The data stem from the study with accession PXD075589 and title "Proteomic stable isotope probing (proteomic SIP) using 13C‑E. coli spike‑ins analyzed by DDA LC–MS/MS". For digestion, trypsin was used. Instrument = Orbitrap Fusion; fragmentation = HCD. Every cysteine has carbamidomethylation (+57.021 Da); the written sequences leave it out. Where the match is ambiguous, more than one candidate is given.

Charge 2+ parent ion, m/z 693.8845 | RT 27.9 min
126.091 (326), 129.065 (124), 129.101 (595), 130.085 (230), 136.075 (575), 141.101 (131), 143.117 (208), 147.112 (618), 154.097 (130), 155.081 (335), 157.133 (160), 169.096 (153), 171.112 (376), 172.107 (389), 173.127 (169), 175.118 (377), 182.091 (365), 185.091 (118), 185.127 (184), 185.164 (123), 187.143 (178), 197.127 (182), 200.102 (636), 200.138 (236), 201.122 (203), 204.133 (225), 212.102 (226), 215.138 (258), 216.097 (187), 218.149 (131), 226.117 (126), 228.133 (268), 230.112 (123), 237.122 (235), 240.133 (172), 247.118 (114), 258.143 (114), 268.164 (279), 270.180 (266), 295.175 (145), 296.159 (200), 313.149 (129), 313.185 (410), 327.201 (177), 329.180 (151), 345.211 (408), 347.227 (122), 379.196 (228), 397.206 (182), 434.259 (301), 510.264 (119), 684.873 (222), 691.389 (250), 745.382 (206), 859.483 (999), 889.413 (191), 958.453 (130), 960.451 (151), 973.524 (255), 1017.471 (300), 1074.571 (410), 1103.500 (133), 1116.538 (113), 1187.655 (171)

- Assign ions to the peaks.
  y1 at 147.112; y3 at 347.227; y4 at 434.259; y8 at 859.483; y9 at 973.524; y10 at 1074.571; y11 at 1187.655; b2 at 200.102; b3 at 313.185; y1-H2O at 129.101; y1-NH3 at 130.085; b2-H2O at 182.091; b3-H2O at 295.175; b3-NH3 at 296.159; b4-NH3 at 397.206; b5-H2O at 510.264; a2 at 172.107; parent-H2O++ at 684.873; TNP internal at 313.149; ITN internal at 329.180

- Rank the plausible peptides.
  QAITNPNTISSIK
Conf.: 99%

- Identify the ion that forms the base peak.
  The peak at m/z 859.483 comes from y8, that is, the last 8 residues (PNTISSIK), charge 1+.